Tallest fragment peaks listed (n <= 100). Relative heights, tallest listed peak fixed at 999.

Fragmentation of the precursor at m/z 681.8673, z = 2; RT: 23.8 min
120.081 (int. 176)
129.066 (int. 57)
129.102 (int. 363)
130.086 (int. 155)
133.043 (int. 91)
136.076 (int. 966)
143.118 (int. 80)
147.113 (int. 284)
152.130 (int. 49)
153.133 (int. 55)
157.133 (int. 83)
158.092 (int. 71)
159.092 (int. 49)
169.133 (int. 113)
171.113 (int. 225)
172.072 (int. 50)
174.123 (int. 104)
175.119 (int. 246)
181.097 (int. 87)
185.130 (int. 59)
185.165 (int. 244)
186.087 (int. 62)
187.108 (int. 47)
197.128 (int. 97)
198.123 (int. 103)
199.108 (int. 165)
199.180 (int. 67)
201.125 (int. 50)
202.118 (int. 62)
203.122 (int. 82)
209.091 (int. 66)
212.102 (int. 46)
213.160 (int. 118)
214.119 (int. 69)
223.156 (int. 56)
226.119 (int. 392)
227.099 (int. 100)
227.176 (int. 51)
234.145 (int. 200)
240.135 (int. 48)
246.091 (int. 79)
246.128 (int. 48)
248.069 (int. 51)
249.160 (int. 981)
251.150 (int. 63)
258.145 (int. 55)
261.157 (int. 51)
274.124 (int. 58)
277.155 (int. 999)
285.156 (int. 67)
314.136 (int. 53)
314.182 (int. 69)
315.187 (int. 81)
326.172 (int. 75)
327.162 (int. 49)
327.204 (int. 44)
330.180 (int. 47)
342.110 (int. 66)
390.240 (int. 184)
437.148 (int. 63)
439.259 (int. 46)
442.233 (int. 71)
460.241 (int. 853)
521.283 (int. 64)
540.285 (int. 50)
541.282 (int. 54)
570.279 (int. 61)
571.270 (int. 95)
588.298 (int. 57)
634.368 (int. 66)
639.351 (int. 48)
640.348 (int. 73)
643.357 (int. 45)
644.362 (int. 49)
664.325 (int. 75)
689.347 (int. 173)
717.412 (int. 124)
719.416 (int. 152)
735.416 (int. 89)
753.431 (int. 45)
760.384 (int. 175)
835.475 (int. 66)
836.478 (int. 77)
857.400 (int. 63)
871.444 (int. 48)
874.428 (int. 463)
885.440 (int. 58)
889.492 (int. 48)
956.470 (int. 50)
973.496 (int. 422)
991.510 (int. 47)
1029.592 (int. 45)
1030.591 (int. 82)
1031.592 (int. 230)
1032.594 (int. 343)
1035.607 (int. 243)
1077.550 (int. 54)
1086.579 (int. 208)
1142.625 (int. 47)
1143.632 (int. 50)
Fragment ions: {"147.113": "y(1) +K", "234.145": "y(2) +S", "460.241": "y(4) +PE", "588.298": "y(5) +Q", "689.347": "y(6) +T", "760.384": "y(7) +A", "874.428": "y(8) +N", "973.496": "y(9) +V", "1086.579": "y(10) +I", "277.155": "b(2) +YL", "390.240": "b(3) +I", "129.102": "y(1)-H2O", "130.086": "y(1)-NH3", "442.233": "y(4)-H2O", "571.270": "y(5)-NH3", "857.400": "y(8)-NH3", "956.470": "y(9)-NH3", "249.160": "a(2)", "158.092": "internal-NA-CO", "185.165": "internal-IV-CO", "186.087": "internal-NA", "198.123": "internal-QP-CO", "199.180": "internal-LI-CO", "213.160": "internal-IV", "214.119": "internal-VN", "226.119": "internal-QP", "227.176": "internal-LI", "285.156": "internal-VNA", "314.136": "internal-PES", "327.204": "internal-IVN", "136.076": "Imm-Y"}
Sequences that fit:
* YLIVNATQPESK | confident
Mods: none
From protein: 14-3-3 protein beta/alpha (YWHAB, Q5ZLQ6)
Protein's organism: Gallus gallus
Measured neutral mass: 1361.720 Da

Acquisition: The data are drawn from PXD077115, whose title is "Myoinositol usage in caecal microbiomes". The biological material was derived from Gallus gallus. Experimental condition: material: enrichment culture cell pellet from caecal digesta; treatment: 13C-labelled myo-inositol, 1 mM; dose: 1 mM; time: 8 hour incubation; medium: anaerobic minimal medium, 39 °C. The protease here was trypsin. For these measurements the instrument was Q Exactive HF and fragmentation was done by HCD.